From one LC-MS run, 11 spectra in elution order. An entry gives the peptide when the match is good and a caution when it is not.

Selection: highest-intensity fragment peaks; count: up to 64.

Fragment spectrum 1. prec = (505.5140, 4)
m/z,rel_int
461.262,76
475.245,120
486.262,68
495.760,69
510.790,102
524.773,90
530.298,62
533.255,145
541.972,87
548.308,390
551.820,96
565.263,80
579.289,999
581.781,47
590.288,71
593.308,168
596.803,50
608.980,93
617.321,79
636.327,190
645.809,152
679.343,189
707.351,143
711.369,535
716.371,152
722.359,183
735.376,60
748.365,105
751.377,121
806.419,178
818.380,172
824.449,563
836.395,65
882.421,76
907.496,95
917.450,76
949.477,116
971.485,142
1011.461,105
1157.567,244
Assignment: IEAPIHSSNVM[Oxidation]LYSK[Carbamidomethyl]EK
Estimated probability: 30%
Ions assigned: 824.45: y6+ | 711.37: y5+ | 548.31: y4+ | 636.33: y10++ | 716.37: y12-CH4SO++ | 971.49: y7+ | 475.25: b9++ | 949.48: b9+ | 748.37: y12++ | 907.50: y7-CH4SO+ | 524.77: b10++ | 565.26: internal YSK[Carbamidomethyl]E | 530.30: y4-H2O+

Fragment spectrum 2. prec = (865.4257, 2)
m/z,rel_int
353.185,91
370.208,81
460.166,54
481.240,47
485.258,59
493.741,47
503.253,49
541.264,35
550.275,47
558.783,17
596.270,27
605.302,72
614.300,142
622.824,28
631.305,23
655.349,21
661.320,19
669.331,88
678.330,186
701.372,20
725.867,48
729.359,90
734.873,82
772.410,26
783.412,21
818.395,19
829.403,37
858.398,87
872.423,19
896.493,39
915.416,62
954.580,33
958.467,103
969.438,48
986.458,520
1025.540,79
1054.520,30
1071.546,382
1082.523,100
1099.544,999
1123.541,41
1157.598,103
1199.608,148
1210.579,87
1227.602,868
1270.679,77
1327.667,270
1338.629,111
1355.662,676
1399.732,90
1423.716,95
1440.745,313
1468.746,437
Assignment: NSEELREGAIQQLEN
Estimated probability: 99%
Ions assigned: 1099.54: b10+ | 1227.60: b11+ | 1355.66: b12+ | 986.46: b9+ | 1468.75: b13+ | 1071.55: a10+ | 1440.75: a13+ | 1327.67: a12+ | 678.33: b12++ | 1199.61: a11+ | 614.30: b11++ | 1338.63: b12-NH3+ | 1157.60: y10+ | 958.47: a9+ | 1082.52: b10-NH3+ | 729.36: b6+ | 1399.73: y12+ | 669.33: b12-H2O++ | 1210.58: b11-NH3+ | 858.40: b7+ | 734.87: b13++ | 370.21: internal IQQ | 1270.68: y11+ | 605.30: b11-H2O++ | 915.42: b8+ | 460.17: b4+ | 503.25: y4+ | 969.44: b9-NH3+ | 725.87: b13-H2O++ | 550.28: b10++ | 541.26: b10-H2O++ | 631.31: y5+

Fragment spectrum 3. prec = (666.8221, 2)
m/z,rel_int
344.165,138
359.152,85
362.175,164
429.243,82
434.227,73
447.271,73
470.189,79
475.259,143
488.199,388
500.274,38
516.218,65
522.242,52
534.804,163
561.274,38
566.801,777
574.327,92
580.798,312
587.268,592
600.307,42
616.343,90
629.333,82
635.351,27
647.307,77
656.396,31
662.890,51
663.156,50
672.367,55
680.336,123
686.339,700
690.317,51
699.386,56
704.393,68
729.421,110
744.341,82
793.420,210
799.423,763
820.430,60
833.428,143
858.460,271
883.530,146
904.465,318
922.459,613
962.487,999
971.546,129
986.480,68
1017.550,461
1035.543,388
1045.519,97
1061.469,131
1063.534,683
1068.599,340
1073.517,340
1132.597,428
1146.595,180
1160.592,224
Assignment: GDPTYLVVEN[Ammonia-loss]DK
Estimated probability: 70%
Ions assigned: 962.49: y8+ | 799.42: y7+ | 686.34: y6+ | 1063.53: y9+ | 587.27: y5+ | 488.20: y4+ | 580.80: y10++ | 1160.59: y10+ | 362.18: internal PTY | 475.26: internal PTYL | 1045.52: y9-H2O+ | 574.33: internal PTYLV | 470.19: y4-H2O+ | 647.31: b6+

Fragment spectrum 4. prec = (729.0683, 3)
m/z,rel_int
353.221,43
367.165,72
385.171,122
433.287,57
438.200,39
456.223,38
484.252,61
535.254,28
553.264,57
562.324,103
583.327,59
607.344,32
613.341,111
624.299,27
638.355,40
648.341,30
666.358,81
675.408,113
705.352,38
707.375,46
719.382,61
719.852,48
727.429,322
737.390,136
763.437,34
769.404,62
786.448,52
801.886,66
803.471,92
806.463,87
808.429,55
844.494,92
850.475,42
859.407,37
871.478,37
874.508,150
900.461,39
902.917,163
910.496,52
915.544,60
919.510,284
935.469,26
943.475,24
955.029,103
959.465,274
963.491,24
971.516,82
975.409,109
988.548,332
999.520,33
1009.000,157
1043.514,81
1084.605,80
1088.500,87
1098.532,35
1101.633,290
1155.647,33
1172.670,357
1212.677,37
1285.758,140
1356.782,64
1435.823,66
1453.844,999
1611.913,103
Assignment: LYAPESAPALALNAQIEK[Carbamidomethyl]TK
Estimated probability: 65%
Could also be: LYAPESAPALALNAQIEKTK[Carbamidomethyl] (confidence 5%)
The site of the modification is ambiguous.
Ions assigned for the first candidate: 1453.84: y13+ | 1172.67: y10+ | 988.55: y8+ | 727.43: y13++ | 1101.63: y9+ | 919.51: y17++ | 874.51: y7+ | 1285.76: y11+ | 675.41: y5+ | 613.34: y17+++ | 1611.91: y15+ | 562.32: y4+ | 955.03: y18++ | 803.47: y6+ | 806.46: y15++ | 971.52: y8-NH3+ | 1084.61: y9-NH3+ | 1356.78: y12+ | 553.26: internal PESAPA | 786.45: y6-NH3+ | 353.22: internal APAL | 900.46: b9+ | 1155.65: y10-NH3+

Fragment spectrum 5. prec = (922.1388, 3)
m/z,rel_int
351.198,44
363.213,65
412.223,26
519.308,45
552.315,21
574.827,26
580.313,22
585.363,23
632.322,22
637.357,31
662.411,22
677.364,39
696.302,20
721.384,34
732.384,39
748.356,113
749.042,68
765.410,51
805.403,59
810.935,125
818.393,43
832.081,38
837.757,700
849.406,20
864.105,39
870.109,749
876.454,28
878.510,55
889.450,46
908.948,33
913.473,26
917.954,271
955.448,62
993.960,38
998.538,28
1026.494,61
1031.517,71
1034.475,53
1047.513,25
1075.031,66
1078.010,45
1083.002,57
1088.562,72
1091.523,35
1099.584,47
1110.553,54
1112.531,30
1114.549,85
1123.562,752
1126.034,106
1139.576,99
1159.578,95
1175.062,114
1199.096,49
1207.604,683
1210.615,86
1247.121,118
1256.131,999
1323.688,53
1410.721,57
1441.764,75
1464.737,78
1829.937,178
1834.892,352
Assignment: unknown

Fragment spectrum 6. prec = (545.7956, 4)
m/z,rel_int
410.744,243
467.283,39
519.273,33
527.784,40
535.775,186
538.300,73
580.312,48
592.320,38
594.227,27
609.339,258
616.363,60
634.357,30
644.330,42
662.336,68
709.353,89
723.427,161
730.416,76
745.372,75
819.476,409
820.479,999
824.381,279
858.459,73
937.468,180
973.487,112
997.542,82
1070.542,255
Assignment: KKFETLSYLPDLTD[Dehydrated]SELAK
Estimated probability: 15%
Could also be: KKFETLSYLPDLT[Dehydrated]DSELAK (confidence 10%); KKFETLSYLPDLTDS[Dehydrated]ELAK (confidence 5%)
The site of the modification is ambiguous.
Ions assigned for the first candidate: 1070.54: y10+ | 535.78: y10++ | 973.49: y9+ | 997.54: b8+ | 730.42: b6-NH3+ | 745.37: y7+ | 858.46: y8+ | 644.33: y6+ | 592.32: y11++ | 634.36: b5+

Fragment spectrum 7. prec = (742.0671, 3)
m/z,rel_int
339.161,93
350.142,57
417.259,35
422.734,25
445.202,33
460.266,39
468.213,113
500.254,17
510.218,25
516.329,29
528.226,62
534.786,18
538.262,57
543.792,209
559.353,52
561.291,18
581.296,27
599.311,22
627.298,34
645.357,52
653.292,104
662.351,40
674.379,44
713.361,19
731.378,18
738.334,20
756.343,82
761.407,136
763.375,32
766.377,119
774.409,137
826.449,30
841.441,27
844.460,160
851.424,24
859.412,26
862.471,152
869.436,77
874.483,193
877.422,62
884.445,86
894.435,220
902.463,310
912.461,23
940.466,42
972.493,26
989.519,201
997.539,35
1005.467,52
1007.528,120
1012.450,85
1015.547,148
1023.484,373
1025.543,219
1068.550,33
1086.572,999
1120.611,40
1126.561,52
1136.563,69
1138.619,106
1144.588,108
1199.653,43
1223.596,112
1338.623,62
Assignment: KK[Formyl]FETLSYLPDLSDVELAK
Estimated probability: 35%
Could also be: K[Formyl]KFETLSYLPDLSDVELAK (confidence 35%); [Formyl]-KKFETLSYLPDLSDVELAK (confidence 10%); KKFET[Formyl]LSYLPDLSDVELAK (confidence 5%)
The site of the modification is ambiguous.
Ions assigned for the first candidate: 1086.57: y10+ | 1025.54: b8+ | 543.79: y10++ | 989.52: y9+ | 874.48: y8+ | 844.46: b7-H2O+ | 862.47: b7+ | 761.41: y7+ | 1007.53: b8-H2O+ | 1138.62: b9+ | 559.35: y5+ | 674.38: y6+ | 1199.65: y11+ | 662.35: b5+ | 1120.61: b9-H2O+ | 997.54: a8+ | 627.30: internal PDLSDV | 1068.55: y10-H2O+ | 972.49: y9-NH3+ | 422.73: b7-H2O++ | 534.79: y10-H2O++ | 561.29: b9-NH3++

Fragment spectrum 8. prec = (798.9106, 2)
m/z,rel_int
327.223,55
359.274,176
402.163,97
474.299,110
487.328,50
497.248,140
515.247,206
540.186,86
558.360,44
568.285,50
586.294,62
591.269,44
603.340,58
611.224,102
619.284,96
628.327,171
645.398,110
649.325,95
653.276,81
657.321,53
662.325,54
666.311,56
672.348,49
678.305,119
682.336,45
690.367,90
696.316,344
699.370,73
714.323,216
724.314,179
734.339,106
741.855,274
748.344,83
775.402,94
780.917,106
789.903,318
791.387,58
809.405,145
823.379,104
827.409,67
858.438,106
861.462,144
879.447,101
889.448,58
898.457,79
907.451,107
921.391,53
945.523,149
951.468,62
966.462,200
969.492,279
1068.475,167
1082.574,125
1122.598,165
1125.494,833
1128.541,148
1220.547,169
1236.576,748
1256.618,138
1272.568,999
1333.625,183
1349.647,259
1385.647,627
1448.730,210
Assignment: unassigned

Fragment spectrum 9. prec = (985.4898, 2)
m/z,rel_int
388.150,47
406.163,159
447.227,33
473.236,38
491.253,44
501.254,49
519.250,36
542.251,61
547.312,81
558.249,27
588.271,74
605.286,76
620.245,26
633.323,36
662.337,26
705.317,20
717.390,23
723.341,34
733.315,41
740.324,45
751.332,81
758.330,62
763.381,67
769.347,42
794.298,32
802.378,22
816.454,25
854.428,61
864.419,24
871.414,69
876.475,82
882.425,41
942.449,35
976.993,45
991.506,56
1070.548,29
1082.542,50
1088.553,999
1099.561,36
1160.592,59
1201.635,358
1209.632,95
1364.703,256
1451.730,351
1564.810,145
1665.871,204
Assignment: [Formyl]-FETLSYLPDLTDSELAK
Estimated probability: 75%
Ions assigned: 1088.55: y10+ | 1201.64: y11+ | 1451.73: y13+ | 1364.70: y12+ | 1665.87: y15+ | 406.16: b3+ | 1564.81: y14+ | 876.48: y8+ | 547.31: y5+ | 751.33: b6-H2O+ | 588.27: b5-H2O+ | 763.38: y7+ | 854.43: a7+ | 542.25: internal PDLTD | 991.51: y9+ | 388.15: b3-H2O+ | 976.99: parent-NH3++ | 491.25: a4+ | 769.35: b6+ | 882.43: b7+ | 519.25: b4+ | 1070.55: y10-H2O+ | 662.34: y6+ | 864.42: b7-H2O+

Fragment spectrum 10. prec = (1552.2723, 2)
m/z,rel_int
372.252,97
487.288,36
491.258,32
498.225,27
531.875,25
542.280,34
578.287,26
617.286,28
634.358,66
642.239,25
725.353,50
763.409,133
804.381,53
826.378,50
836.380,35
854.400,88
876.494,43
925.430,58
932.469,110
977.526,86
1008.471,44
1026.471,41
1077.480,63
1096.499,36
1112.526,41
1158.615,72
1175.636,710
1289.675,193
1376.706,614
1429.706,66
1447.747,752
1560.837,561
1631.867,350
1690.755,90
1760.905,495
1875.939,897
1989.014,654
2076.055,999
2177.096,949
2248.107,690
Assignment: VLYDSFEATSLDEALASNPTTLEFDKPK selected as M+2
Estimated probability: 99%
Ions assigned: 2076.06: y19+ | 2177.10: y20+ | 1875.94: y17+ | 1447.75: y13+ | 1175.64: y10+ | 2248.11: y21+ | 1989.01: y18+ | 1376.71: y12+ | 1560.84: y14+ | 1760.91: y16+ | 1631.87: y15+ | 1289.68: y11+ | 763.41: y6+ | 854.40: b7+ | 977.53: y8+ | 1158.62: y10-NH3+ | 1429.71: b26++ | 634.36: y5+ | 925.43: b8+ | 725.35: b6+ | 1008.47: b9-H2O+ | 876.49: y7+ | 1026.47: b9+ | 487.29: y4+ | 836.38: b7-H2O+ | 542.28: internal PTTLE | 491.26: b4+ | 578.29: b5+

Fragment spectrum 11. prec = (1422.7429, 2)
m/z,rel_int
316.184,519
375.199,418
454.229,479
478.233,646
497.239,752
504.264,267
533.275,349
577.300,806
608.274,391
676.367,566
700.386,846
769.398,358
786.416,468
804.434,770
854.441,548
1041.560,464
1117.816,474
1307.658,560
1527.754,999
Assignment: TTFQVVQPINGDPFIGSLETPVTSSPL
Estimated probability: 90%
Ions assigned: 1527.75: b14-NH3+ | 700.39: y7+ | 577.30: b5+ | 804.43: b7+ | 497.24: internal PINGD | 478.23: b4+ | 676.37: b6+ | 316.18: y3+ | 786.42: b7-H2O+ | 504.26: y5+

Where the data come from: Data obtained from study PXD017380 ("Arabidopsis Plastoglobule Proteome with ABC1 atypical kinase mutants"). The sample originates from Arabidopsis thaliana. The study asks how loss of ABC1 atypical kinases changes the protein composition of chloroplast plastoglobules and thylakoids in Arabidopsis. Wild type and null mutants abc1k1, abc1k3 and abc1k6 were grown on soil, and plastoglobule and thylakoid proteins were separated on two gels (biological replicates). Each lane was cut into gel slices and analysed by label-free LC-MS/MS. Digestion protease: trypsin. Acquired on Q Exactive.